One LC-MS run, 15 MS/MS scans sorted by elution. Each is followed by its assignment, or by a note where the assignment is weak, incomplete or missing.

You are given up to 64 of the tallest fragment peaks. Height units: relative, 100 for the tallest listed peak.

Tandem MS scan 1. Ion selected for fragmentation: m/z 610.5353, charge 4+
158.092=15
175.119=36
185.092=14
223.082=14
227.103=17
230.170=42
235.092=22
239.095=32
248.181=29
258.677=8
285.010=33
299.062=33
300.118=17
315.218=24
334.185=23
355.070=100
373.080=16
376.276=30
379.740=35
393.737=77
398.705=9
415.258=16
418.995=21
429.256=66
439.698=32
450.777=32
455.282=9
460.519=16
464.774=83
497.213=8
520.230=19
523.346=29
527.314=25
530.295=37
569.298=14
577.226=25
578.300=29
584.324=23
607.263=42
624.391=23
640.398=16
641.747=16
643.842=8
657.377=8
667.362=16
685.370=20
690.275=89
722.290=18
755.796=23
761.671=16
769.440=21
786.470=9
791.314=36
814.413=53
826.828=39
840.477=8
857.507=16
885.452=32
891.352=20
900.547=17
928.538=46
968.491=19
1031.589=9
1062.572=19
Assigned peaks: y1-NH3+ = 158.092, y1+ = 175.119, int(PE) = 227.103, whole tag = 230.170, b5++ = 393.737, b6++ = 429.256, y7++ = 439.698, y11+++ = 460.519, b7++ = 464.774, y8++ = 497.213, y4+ = 520.230, b3-NH3+ = 527.314, b8++ = 530.295, y9++ = 577.226, y5+ = 607.263, b4-NH3+ = 640.398, y10++ = 641.747, y11++ = 690.275, y6+ = 722.290, y12++ = 755.796, b5-NH3+ = 769.440, b5+ = 786.470, y13++ = 791.314, y14++ = 826.828, b6-NH3+ = 840.477, b6+ = 857.507, y15++ = 891.352, a7+ = 900.547, b7+ = 928.538
Best candidate: (tmt)-RGTIEAAMPEC(cam)DRDSGQC(cam)R isolated at M+1 - 99%
Intensity explained: 52%; From protein: Laminin subunit alpha-3 (LAMA3, Q16787); Organism: Homo sapiens

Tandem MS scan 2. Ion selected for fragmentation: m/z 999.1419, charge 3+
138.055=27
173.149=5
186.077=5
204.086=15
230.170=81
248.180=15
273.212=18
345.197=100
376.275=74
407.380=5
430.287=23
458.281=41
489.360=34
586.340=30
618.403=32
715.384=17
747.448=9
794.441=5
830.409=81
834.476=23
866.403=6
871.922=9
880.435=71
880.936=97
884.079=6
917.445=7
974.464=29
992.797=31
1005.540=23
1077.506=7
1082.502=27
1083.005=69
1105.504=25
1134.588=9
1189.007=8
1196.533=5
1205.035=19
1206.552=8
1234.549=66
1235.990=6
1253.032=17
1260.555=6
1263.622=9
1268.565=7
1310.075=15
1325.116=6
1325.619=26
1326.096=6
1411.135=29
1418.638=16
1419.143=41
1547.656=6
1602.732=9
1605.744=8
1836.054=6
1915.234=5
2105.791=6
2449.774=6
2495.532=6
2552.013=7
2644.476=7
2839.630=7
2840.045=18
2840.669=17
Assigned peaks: whole tag = 230.170, b1+ = 345.197, y1+ = 376.275, a2+ = 430.287, b2+ = 458.281, y2+ = 489.360, b3+ = 586.340, y3+ = 618.403, b4+ = 715.384, y4+ = 747.448, b5+ = 830.409, y5+ = 834.476, y13-NH3++ = 871.922, y13++ = 880.435, y13++ isotope = 880.936, b6+ = 917.445, b7+ = 974.464, precursor-NH3+++ = 992.797, y7+ = 1005.540, a8+ = 1077.506, y17++ = 1082.502, y17++ isotope = 1083.005, b8+ = 1105.504, y8+ = 1134.588, a9+ = 1206.552, b9+ = 1234.549, b20++ = 1253.032, y9+ = 1263.622, y20++ = 1268.565, y21++ = 1325.116, y21++ isotope = 1325.619
Best candidate: (tmt)-DIQEDSGMEPRNEEEGNSEEIK(tmt) isolated at M+2 - 95%
Intensity explained: 75%; From protein: CAAX prenyl protease 1 homolog (ZMPSTE24, O75844); Organism: Homo sapiens

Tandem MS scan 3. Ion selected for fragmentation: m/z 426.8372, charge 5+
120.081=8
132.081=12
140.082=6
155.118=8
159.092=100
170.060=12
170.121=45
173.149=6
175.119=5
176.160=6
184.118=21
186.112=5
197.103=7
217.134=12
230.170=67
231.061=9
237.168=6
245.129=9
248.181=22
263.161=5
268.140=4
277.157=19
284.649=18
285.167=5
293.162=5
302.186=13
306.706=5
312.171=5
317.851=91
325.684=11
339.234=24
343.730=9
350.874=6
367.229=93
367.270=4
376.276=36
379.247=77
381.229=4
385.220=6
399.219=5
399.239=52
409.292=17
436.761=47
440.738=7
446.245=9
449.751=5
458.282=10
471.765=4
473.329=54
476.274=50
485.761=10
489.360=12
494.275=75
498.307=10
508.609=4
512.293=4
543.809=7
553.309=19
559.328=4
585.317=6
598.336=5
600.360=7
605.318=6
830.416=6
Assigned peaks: Imm-F = 120.081, Imm-W = 159.092, b1++ = 184.118, int(PF-CO) = 217.134, whole tag = 230.170, int(N(deam)D) = 231.061, y2++ = 237.168, int(PF) = 245.129, b2++ = 277.157, int(AGR) = 285.167, y3-NH3++ = 306.706, b3++ = 325.684, a1+ = 339.234, y4++ = 343.730, b1+ = 367.229, y1+ = 376.276, y5++ = 379.247, b4++ = 399.219, y6++ = 436.761, y2+ = 473.329, y7-NH3++ = 485.761, y7++ = 494.275, y8++ = 543.809, b2+ = 553.309
Best candidate: (tmt)-HWPFM(ox)VVN(deam)DAGRPK(tmt) isolated at M+1 - 65% or (tmt)-HWPFM(ox)VVNDAGRPK(tmt) isolated at M+2 - 20%
The extra dalton could be deamidation or an isotope peak.
From protein: Heat shock cognate 71 kDa protein (HSPA8, P11142); Organism: Homo sapiens

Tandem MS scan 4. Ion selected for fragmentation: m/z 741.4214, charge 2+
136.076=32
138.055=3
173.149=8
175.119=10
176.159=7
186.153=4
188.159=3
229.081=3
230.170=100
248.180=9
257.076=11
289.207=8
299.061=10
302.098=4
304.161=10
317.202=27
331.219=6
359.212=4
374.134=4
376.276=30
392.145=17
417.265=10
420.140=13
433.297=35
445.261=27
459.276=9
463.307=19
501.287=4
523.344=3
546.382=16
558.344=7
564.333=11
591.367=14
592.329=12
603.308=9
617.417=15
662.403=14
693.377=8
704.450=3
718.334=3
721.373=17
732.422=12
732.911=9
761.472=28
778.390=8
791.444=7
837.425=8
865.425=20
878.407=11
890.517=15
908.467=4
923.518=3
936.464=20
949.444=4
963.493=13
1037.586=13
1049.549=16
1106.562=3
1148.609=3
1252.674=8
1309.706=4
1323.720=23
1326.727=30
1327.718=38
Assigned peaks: whole tag = 230.170, a1+ = 289.207, b1+ = 317.202, y1+ = 376.276, a2+ = 417.265, y2+ = 433.297, b2+ = 445.261, y3+ = 546.382, a3+ = 564.333, b3+ = 592.329, y4+ = 617.417, a4+ = 693.377, y5+ = 704.450, b4+ = 721.373, precursor-H2O++ = 732.422, precursor-NH3++ = 732.911, y6+ = 761.472, b5+ = 778.390, a6+ = 837.425, b6+ = 865.425, y7+ = 890.517, a7+ = 908.467, b7+ = 936.464, y8+ = 1037.586, b8+ = 1049.549, b9+ = 1106.562, y9-NH3+ = 1148.609
Best candidate: (tmt)-SQFEGSALGK(tmt) - 99%
Precursor error: -0.6 ppm; Intensity explained: 56%; From protein: Apolipoprotein A-I (APOA1, P02647); Organism: Homo sapiens; Termini: one end was not made by the enzyme

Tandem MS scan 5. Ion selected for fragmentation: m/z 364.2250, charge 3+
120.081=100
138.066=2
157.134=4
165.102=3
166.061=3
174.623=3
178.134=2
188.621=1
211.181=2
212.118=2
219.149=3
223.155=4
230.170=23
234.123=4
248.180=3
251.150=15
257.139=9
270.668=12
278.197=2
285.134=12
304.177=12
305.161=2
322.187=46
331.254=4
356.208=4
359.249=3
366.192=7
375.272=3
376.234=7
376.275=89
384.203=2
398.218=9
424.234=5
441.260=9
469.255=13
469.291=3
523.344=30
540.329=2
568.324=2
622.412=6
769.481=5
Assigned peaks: Imm-F = 120.081, a2+ = 157.134, int(LH-CO) = 223.155, whole tag = 230.170, int(LH) = 251.150, int(HF-CO) = 257.139, int(HF) = 285.134, b3-H2O+ = 304.177, b3+ = 322.187, y1-NH3+ = 359.249, y1+ = 376.275, int(HFV) = 384.203, int(LHF) = 398.218, a4+ = 441.260, b4+ = 469.255, y2+ = 523.344, a5+ = 540.329, b5+ = 568.324, y3+ = 622.412, y4+ = 769.481
Best candidate: ALHFVFK(tmt) - 95%
Precursor error: -0.6 ppm; Intensity explained: 84%; From protein: Glyoxalase domain-containing protein 4 (GLOD4, Q9HC38); Organism: Homo sapiens

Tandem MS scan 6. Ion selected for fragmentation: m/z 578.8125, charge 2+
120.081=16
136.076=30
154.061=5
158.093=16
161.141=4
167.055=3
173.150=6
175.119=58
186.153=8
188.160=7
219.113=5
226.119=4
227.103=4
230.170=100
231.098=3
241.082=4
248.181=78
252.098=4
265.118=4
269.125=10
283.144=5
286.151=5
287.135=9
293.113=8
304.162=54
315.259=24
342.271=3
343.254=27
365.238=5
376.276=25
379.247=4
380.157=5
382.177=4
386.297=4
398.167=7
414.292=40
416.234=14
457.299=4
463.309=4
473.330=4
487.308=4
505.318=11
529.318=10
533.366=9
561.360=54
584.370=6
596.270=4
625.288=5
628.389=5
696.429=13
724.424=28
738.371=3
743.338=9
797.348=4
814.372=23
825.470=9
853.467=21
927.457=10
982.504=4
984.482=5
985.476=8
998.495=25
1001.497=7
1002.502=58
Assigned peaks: Imm-F = 120.081, Imm-Y = 136.076, y1-NH3+ = 158.093, y1+ = 175.119, int(AF) = 219.113, whole tag = 230.170, int(YE-CO) = 265.118, y2-H2O+ = 286.151, y2-NH3+ = 287.135, int(YE) = 293.113, y2+ = 304.162, a1+ = 315.259, b1+ = 343.254, int(AFY) = 382.177, a2+ = 386.297, b2+ = 414.292, a3+ = 533.366, b3+ = 561.360, y4+ = 596.270, a4+ = 696.429, b4+ = 724.424, y5+ = 743.338, y6-NH3+ = 797.348, y6+ = 814.372, a5+ = 825.470, b5+ = 853.467, b6+ = 982.504
Best candidate: (tmt)-IAFYEER - 99%
Precursor error: -2.0 ppm; Intensity explained: 61%; Termini: one end was not made by the enzyme

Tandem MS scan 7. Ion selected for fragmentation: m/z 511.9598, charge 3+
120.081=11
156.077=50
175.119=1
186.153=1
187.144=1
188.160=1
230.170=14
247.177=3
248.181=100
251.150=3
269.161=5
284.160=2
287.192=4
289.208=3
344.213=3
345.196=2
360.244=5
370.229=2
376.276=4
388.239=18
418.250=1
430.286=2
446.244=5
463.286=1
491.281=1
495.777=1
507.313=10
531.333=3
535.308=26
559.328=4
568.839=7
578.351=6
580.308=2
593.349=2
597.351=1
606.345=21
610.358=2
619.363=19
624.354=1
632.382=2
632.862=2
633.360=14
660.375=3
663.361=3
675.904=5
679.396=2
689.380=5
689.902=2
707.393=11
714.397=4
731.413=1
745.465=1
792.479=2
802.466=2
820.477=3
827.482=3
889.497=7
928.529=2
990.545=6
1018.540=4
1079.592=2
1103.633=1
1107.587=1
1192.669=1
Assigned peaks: Imm-F = 120.081, whole tag = 230.170, y1+ = 376.276, y5++ = 418.250, y6-NH3++ = 491.281, y2+ = 507.313, b3+ = 535.308, y3+ = 578.351, y4+ = 679.396
Best candidate: (tmt)-FSAYRTAMK(tmt) isolated at M+1 - 85%
Intensity explained: 17%

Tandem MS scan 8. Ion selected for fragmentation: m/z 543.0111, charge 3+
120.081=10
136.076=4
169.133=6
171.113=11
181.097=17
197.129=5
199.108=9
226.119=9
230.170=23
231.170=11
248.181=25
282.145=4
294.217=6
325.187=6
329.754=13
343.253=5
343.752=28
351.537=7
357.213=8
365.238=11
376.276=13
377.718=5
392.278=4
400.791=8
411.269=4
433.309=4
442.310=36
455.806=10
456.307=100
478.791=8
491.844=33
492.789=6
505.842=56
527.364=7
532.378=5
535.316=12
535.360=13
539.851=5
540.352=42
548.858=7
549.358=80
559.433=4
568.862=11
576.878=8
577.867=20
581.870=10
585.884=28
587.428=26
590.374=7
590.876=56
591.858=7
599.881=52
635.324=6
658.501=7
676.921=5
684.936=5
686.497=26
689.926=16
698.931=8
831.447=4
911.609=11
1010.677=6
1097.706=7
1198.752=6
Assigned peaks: int(VP-CO) = 169.133, int(TP-CO) = 171.113, int(TP-H2O) = 181.097, int(VP) = 197.129, int(TP) = 199.108, int(PQ) = 226.119, whole tag = 230.170, y2+ = 231.170, b1++ = 294.217, int(VPQ) = 325.187, b2++ = 343.752, b3++ = 392.278, b4++ = 456.307, b5++ = 505.842, b6-H2O++ = 540.352, b6++ = 549.358, a1+ = 559.433, b1+ = 587.428, b7-H2O++ = 590.876, b7++ = 599.881, a2+ = 658.501, b2+ = 686.497, b9-H2O++ = 689.926, b9++ = 698.931, b4+ = 911.609, b5+ = 1010.677, b6+ = 1097.706, b7+ = 1198.752
Best candidate: (tmt)-K(tmt)VPQVSTPTLV - 99%
Precursor error: -0.4 ppm; Intensity explained: 63%; Termini: one end was not made by the enzyme

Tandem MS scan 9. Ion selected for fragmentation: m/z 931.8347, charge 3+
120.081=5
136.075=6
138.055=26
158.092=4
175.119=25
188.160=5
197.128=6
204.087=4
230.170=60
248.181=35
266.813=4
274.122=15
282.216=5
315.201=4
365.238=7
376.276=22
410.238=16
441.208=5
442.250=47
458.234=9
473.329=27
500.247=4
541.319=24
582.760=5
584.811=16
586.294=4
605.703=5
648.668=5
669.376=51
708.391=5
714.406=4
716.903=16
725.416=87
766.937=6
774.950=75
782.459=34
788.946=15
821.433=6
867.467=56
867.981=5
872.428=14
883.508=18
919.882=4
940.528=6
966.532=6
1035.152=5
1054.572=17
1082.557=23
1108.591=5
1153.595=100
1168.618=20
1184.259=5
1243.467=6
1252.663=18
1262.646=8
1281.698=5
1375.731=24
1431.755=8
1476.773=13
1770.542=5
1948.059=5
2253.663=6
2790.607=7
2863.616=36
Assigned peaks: y1-NH3+ = 158.092, y1+ = 175.119, whole tag = 230.170, int(QPAL) = 410.238, y4-NH3+ = 441.208, b2+ = 442.250, y4+ = 458.234, b3+ = 541.319, y5+ = 586.294, b4+ = 669.376, b5+ = 782.459, y8+ = 867.467, b6+ = 883.508, b7+ = 940.528, b8+ = 1054.572, y10+ = 1082.557, y11+ = 1153.595, b9+ = 1168.618, y12+ = 1252.663, b10+ = 1281.698
Best candidate: (tmt)-PDVQITGNNIM(ox)LVASQPALQGPER - 99%
Precursor error: +4.6 ppm; Intensity explained: 48%; From protein: Basement membrane-specific heparan sulfate proteoglycan core protein (HSPG2, P98160); Organism: Homo sapiens; Termini: one end was not made by the enzyme

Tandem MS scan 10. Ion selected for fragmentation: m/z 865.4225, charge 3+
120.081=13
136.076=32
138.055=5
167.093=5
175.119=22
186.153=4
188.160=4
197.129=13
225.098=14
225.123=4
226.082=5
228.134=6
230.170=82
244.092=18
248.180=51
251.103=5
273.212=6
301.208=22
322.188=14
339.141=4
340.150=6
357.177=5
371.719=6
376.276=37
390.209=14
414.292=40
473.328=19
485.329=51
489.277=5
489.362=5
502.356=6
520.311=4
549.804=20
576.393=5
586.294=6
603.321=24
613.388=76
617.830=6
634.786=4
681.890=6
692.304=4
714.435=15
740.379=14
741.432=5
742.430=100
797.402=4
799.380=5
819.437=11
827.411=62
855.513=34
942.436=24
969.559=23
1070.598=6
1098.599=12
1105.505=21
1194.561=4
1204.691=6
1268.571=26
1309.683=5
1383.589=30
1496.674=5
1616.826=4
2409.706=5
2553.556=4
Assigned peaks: Imm-Y = 136.076, y1+ = 175.119, int(SH) = 225.098, int(NE-H2O) = 226.082, int(LN) = 228.134, whole tag = 230.170, int(NE) = 244.092, a1+ = 273.212, b1+ = 301.208, int(SHN) = 339.141, int(ELN) = 357.177, y3+ = 390.209, b2+ = 414.292, b3+ = 485.329, y4+ = 489.277, y5-NH3+ = 586.294, y5+ = 603.321, b4+ = 613.388, y10++ = 634.786, y11++ = 692.304, a5+ = 714.435, y6+ = 740.379, b5+ = 742.430, y7+ = 827.411, b6+ = 855.513, y8+ = 942.436, b7+ = 969.559, a8+ = 1070.598, b8+ = 1098.599, y9+ = 1105.505, y10+ = 1268.571, b10-NH3+ = 1309.683, y11+ = 1383.589, y12+ = 1496.674
Best candidate: (tmt)-AIAQELNELDYYDSHNVNTR - 99%
Precursor error: -6.0 ppm; Intensity explained: 74%; From protein: Alpha-actinin-4 (ACTN4, O43707); Organism: Homo sapiens; Termini: one end was not made by the enzyme

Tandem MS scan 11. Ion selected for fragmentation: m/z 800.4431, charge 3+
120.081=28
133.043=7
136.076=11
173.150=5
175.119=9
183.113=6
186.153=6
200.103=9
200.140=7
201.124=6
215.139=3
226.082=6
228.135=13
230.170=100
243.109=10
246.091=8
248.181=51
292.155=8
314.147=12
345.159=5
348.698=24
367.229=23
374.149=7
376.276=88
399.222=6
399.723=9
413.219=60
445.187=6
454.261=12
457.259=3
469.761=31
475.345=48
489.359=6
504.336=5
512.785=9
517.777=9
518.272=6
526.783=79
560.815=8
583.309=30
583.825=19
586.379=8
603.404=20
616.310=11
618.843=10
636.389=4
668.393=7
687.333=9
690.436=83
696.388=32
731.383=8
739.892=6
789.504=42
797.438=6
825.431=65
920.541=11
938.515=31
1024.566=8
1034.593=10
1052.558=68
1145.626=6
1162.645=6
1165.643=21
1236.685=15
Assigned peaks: int(AQ) = 200.103, int(LN-CO) = 200.140, int(LN) = 228.135, whole tag = 230.170, int(QN) = 243.109, int(NM) = 246.091, b3++ = 292.155, int(AQN) = 314.147, int(NMV) = 345.159, b4++ = 348.698, b1+ = 367.229, int(QNM) = 374.149, y1+ = 376.276, b5++ = 413.219, int(AQNM) = 445.187, b2+ = 454.261, b6++ = 469.761, y2+ = 475.345, b7-H2O++ = 517.777, b7-NH3++ = 518.272, b7++ = 526.783, b3+ = 583.309, y3-NH3+ = 586.379, y3+ = 603.404, b9++ = 618.843, a4+ = 668.393, y4+ = 690.436, b4+ = 696.388, b11-NH3++ = 731.383, b11++ = 739.892, y5+ = 789.504, a5+ = 797.438, b5+ = 825.431, y6+ = 920.541, b6+ = 938.515, a7+ = 1024.566, y7+ = 1034.593, b7+ = 1052.558, y8-NH3+ = 1145.626, y8+ = 1162.645, b8+ = 1165.643, b9+ = 1236.685
Best candidate: (tmt)-HSELELNIAQNMVSQVK(tmt) isolated at M+1 - 99%
Intensity explained: 82%; From protein: Nesprin-1 (SYNE1, Q8NF91); Organism: Homo sapiens

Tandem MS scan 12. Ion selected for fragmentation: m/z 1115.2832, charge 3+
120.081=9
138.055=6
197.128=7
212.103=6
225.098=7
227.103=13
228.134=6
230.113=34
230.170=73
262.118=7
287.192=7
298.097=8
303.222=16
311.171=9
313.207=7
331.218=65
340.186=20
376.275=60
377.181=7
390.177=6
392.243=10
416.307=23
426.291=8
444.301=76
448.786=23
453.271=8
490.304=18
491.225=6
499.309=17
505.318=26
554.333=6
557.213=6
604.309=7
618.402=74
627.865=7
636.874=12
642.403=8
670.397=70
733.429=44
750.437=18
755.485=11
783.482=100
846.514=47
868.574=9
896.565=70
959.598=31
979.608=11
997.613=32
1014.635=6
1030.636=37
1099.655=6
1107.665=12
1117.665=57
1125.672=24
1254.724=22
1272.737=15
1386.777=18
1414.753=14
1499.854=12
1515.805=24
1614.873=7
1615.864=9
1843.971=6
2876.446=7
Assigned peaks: Imm-F = 120.081, int(TQ-H2O) = 212.103, int(HS) = 225.098, int(PE) = 227.103, int(NL) = 228.134, int(TQ) = 230.113, whole tag = 230.170, int(FN) = 262.118, int(C(cam)H) = 298.097, a1+ = 303.222, b1+ = 331.218, int(LPE) = 340.186, y1+ = 376.275, int(TQF) = 377.181, int(QFN) = 390.177, a2+ = 416.307, b2-H2O+ = 426.291, b2+ = 444.301, int(LPEL) = 453.271, int(TQFN) = 491.225, y2+ = 505.318, y3+ = 618.402, y9++ = 627.865, a4+ = 642.403, b4+ = 670.397, y4+ = 733.429, a5+ = 755.485, b5+ = 783.482, y5+ = 846.514, a6+ = 868.574, b6+ = 896.565, y6+ = 959.598, b7-H2O+ = 979.608, b7+ = 997.613, y7+ = 1030.636, y8-H2O+ = 1099.655, b8-H2O+ = 1107.665, y8+ = 1117.665, b8+ = 1125.672, y9+ = 1254.724, b9+ = 1272.737, b10+ = 1386.777, y10+ = 1414.753, b11+ = 1499.854, y11+ = 1515.805, y12+ = 1614.873, y12+ isotope = 1615.864, y14+ = 1843.971
Best candidate: (tmt)-TLPELITQFNLTQVTC(cam)HSALLDLEK(tmt) isolated at M+1 - 98%
Intensity explained: 88%; From protein: Nondiscriminating glutamyl-tRNA synthetase EARS2, mitochondrial (EARS2, Q5JPH6); Organism: Homo sapiens

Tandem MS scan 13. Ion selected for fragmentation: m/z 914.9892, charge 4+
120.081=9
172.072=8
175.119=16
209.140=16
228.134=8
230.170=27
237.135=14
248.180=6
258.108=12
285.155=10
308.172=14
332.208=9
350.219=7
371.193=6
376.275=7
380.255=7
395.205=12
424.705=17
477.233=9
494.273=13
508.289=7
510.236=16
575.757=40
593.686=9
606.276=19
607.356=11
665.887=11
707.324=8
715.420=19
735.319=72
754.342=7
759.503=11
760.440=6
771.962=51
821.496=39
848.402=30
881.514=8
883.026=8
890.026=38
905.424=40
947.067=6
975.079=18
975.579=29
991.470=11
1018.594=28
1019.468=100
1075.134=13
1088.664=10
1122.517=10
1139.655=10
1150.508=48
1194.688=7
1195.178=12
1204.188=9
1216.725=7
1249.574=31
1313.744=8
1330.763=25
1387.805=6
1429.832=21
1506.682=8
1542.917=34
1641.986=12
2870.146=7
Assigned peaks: int(GN) = 172.072, y1+ = 175.119, int(HV-CO) = 209.140, int(VQ) = 228.134, whole tag = 230.170, int(HV) = 237.135, int(QE) = 258.108, int(LGN) = 285.155, int(GLH) = 308.172, int(LHV) = 350.219, int(QEL) = 371.193, y4++ = 380.255, int(SGLH) = 395.205, b2+ = 477.233, y13+++ = 593.686, b3+ = 606.276, y9++ = 665.887, a4+ = 707.324, y10++ = 715.420, b4+ = 735.319, y4+ = 759.503, y11++ = 771.962, y12++ = 821.496, b5+ = 848.402, y13-NH3++ = 881.514, y13++ = 890.026, b6+ = 905.424, y15++ = 975.079, y6+ = 975.579, a7+ = 991.470, y16++ = 1018.594, b7+ = 1019.468, y17++ = 1075.134, y7+ = 1088.664, a8+ = 1122.517, y18++ = 1139.655, b8+ = 1150.508, y19-H2O++ = 1194.688, y19-NH3++ = 1195.178, y8+ = 1216.725, b9+ = 1249.574, y9-NH3+ = 1313.744, y9+ = 1330.763, y10+ = 1429.832, b11+ = 1506.682, y11+ = 1542.917, y12+ = 1641.986
Best candidate: (tmt)-SC(cam)EELGNMVQELSGLHVLVNQLSENLK(tmt)R isolated at M+2 - 98%
Intensity explained: 84%; From protein: Thrombospondin-2 (THBS2, P35442); Organism: Homo sapiens

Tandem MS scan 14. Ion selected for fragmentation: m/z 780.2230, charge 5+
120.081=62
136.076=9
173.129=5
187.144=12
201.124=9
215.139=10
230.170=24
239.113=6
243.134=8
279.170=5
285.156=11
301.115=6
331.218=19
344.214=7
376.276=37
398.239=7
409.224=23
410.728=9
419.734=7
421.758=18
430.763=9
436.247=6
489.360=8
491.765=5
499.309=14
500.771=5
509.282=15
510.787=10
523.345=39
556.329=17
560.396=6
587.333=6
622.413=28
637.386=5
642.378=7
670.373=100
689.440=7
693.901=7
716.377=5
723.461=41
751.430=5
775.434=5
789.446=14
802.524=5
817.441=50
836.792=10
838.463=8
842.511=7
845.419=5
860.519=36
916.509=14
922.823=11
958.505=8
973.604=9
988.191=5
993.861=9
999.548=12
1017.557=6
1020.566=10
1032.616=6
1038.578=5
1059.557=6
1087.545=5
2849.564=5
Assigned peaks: Imm-F = 120.081, Imm-Y = 136.076, int(VT-CO) = 173.129, int(TL-CO) = 187.144, int(VT) = 201.124, int(TL) = 215.139, whole tag = 230.170, int(HT) = 239.113, int(LE) = 243.134, int(GQD) = 301.115, b1+ = 331.218, y1+ = 376.276, y5-H2O++ = 421.758, y5++ = 430.763, b3+ = 499.309, y2+ = 523.345, b4+ = 556.329, int(GK(tmt)GD) = 587.333, y3+ = 622.413, a5+ = 642.378, b5+ = 670.373, y10++ = 693.901, y4+ = 723.461, y11++ = 775.434, a6+ = 789.446, b6+ = 817.441, y5-H2O+ = 842.511, y5+ = 860.519, b7+ = 916.509, y6+ = 973.604, y22+++ = 993.861, b8-H2O+ = 999.548, b8+ = 1017.557
Best candidate: (tmt)-TPAGNFVTLEEGK(tmt)GDLEEYGQDLLHTVFK(tmt) isolated at M+2 - 99%
Intensity explained: 74%; From protein: Nicotinamide phosphoribosyltransferase (NAMPT, P43490); Organism: Homo sapiens

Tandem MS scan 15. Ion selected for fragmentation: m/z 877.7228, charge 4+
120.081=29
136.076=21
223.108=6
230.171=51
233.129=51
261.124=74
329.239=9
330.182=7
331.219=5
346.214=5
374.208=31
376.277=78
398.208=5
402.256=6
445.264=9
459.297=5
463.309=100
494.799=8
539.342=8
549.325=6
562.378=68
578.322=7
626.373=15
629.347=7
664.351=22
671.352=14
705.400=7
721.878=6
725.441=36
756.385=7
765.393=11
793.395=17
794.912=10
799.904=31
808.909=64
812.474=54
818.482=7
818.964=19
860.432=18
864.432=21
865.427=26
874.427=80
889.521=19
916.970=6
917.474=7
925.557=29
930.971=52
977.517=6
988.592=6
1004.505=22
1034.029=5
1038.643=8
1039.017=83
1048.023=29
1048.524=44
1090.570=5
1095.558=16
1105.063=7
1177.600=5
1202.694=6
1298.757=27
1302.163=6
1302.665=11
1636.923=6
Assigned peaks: Imm-F = 120.081, Imm-Y = 136.076, whole tag = 230.171, int(PY-CO) = 233.129, int(PY) = 261.124, b1+ = 329.239, int(IPY) = 374.208, y1+ = 376.277, y2+ = 463.309, y3+ = 562.378, b8++ = 578.322, b4+ = 629.347, b10++ = 671.352, b11++ = 721.878, y4+ = 725.441, b12-H2O++ = 756.385, b12++ = 765.393, b13-H2O++ = 799.904, b13++ = 808.909, y5+ = 812.474, b14-H2O++ = 865.427, b14++ = 874.427, y6+ = 925.557, b15++ = 930.971, b16++ = 1004.505, y7+ = 1038.643, b17-H2O++ = 1039.017, b17++ = 1048.023, b17++ isotope = 1048.524, b18-H2O++ = 1095.558, y9+ = 1298.757
Best candidate: (tmt)-VNGELRQEGETSSMIFSIPYIISYVSK(tmt) isolated at M+2 - 99%
Intensity explained: 79%; From protein: Oxaloacetate tautomerase FAHD1, mitochondrial (FAHD1, Q6P587); Organism: Homo sapiens

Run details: Source species: Homo sapiens. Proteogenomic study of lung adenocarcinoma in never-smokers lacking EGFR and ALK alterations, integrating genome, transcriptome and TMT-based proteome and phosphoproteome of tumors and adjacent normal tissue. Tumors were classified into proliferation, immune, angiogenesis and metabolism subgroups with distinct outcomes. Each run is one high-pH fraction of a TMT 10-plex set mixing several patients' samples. The sample: material: lung tissue; clinical group: never-smoker lung adenocarcinoma without EGFR or ALK alteration; extract: tryptic peptides, high-pH reversed-phase fraction, global proteome; fraction: 20. The proteins underwent trypsin digestion. Acquired on Q Exactive with HCD.